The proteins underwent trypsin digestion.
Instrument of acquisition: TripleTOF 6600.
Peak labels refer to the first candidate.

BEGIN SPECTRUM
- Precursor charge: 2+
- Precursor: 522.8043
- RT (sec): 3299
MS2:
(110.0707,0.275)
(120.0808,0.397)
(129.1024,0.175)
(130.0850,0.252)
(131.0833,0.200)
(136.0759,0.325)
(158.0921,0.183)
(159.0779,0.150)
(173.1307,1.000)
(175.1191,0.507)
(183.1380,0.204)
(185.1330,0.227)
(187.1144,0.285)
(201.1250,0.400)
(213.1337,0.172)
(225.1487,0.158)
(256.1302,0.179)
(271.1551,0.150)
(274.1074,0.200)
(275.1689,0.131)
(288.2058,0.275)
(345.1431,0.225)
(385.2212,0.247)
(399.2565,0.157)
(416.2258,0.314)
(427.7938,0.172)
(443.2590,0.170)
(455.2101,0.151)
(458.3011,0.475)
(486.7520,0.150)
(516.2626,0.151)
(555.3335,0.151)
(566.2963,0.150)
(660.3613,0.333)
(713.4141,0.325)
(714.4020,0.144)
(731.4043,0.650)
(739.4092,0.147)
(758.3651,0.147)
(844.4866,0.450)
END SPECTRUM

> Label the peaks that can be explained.
y(1) +R: 175.1191
y(2) +L: 288.2058
y(4) +AV: 458.3011
y(6) +SD: 660.3613
y(7) +A: 731.4043
y(8) +L: 844.4866
b(2) +SL: 201.1250
y(1)-NH3: 158.0921
y(5)-H2O: 555.3335
b(8)-H2O: 739.4092
a(2): 173.1307
internal AS: 159.0779
internal ASDA: 345.1431

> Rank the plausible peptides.
SLLASDAVLR
Probability correct: 99%

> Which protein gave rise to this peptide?
Uncharacterized protein (Cgl1831, Q8NPI1), residues 96 to 105.

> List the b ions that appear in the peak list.
b2.

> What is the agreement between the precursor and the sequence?
The theoretical value, m/z 522.8060, yields a relative error of -3.3 ppm.